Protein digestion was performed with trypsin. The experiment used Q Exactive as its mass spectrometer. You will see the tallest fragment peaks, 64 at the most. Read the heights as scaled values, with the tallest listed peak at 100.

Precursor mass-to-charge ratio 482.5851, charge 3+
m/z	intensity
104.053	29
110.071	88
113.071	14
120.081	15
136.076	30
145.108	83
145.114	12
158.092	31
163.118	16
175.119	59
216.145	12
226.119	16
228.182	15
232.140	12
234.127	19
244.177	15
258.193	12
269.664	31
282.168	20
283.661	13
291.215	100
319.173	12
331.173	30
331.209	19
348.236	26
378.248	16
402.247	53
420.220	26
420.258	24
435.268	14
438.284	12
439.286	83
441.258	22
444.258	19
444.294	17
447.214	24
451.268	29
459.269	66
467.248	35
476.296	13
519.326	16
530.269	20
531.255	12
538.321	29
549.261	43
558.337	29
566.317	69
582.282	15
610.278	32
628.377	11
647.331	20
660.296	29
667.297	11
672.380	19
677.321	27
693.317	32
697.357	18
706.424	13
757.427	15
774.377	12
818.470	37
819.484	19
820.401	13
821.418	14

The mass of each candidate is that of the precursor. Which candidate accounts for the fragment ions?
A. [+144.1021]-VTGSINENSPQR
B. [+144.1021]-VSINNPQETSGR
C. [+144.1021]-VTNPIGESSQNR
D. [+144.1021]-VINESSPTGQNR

Answer: B

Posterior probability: 99%
Matched peaks: 145.108 tag ion, 158.092 y1-NH3, 175.119 y1, 232.140 y2, 244.177 b1, 319.173 y3, 331.209 b2, 420.220 y4, 444.294 b3, 531.255 y5-H2O, 549.261 y5, 558.337 b4, 660.296 y6-NH3, 672.380 b5, 677.321 y6, 774.377 y7